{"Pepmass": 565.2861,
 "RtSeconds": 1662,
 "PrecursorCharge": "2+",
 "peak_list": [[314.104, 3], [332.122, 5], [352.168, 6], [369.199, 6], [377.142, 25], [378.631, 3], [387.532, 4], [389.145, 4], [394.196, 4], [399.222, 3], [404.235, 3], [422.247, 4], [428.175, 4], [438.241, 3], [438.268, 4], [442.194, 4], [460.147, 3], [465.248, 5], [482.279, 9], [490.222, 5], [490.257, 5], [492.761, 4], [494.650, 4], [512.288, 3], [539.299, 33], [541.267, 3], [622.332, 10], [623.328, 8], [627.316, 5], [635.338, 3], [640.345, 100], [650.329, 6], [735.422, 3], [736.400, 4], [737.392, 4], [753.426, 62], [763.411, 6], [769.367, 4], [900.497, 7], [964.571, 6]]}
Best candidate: DNFLTGLGHR - confident
Modified residues: none
Theoretical neutral mass: 1128.5676 Da
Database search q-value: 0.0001
Termini: one end was not made by the enzyme
Order not fixed by the main ion series: D1-N2, G8-R10
Assignments:
352.17: y3-NH3
369.20: y3
377.14: b3
465.25: y4-NH3
482.28: y4
490.22: b4
539.30: y5
622.33: y6-H2O
640.35: y6
735.42: y7-H2O
736.40: y7-NH3
753.43: y7
900.50: y8

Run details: The sample: organism: Macaca fascicularis; material: sperm. Digestion enzyme: trypsin. Instrument = timsTOF Pro.